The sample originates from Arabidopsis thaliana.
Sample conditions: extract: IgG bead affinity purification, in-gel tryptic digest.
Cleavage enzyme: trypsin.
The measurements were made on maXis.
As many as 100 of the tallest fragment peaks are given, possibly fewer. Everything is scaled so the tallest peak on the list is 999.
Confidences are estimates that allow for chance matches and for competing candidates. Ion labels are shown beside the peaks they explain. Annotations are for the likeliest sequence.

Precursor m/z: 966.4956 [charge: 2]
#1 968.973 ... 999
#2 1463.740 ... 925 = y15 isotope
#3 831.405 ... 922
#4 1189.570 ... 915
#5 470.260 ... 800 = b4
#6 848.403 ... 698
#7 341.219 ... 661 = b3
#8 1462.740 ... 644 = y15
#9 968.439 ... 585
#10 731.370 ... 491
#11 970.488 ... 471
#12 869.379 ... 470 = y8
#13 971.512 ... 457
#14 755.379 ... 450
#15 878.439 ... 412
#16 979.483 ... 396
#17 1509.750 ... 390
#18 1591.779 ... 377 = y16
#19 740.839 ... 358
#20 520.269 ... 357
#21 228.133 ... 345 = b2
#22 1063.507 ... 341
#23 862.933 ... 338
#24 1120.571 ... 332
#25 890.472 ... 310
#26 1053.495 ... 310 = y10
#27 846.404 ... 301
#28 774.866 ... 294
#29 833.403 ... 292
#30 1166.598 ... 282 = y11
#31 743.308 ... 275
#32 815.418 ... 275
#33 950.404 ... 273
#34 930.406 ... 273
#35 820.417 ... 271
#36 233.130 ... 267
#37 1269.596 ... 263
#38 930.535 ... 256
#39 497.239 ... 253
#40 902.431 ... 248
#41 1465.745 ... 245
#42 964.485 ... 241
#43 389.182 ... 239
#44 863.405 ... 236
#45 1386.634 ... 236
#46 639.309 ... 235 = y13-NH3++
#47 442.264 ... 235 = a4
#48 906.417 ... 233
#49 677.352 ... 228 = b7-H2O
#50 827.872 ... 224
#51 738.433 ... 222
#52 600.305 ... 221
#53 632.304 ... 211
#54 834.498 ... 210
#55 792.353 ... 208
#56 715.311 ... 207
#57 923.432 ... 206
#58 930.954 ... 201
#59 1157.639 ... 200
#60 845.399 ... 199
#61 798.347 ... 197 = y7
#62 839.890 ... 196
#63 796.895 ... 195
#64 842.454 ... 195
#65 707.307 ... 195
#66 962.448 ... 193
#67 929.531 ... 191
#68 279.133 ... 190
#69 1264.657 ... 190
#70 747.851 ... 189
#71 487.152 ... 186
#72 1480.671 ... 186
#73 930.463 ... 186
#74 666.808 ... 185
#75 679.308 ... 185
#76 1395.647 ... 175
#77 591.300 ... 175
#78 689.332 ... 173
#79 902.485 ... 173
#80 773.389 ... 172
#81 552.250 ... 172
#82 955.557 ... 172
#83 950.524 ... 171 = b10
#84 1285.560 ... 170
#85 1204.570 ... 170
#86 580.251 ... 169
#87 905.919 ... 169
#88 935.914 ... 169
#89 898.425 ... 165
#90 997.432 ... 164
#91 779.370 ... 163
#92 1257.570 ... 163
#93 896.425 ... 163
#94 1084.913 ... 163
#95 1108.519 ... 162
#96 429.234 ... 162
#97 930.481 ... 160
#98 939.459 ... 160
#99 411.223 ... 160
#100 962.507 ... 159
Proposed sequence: NILEPAGALALAGAEAYC[+57.0215]K - 90%
Modified residues: carbamidomethylation on C18 | Backbone bonds with an ion: 8 of 18 | Neutral mass: 1930.977 Da | Residues whose order the peaks leave open: N1-I2, P5-A8, G13-K19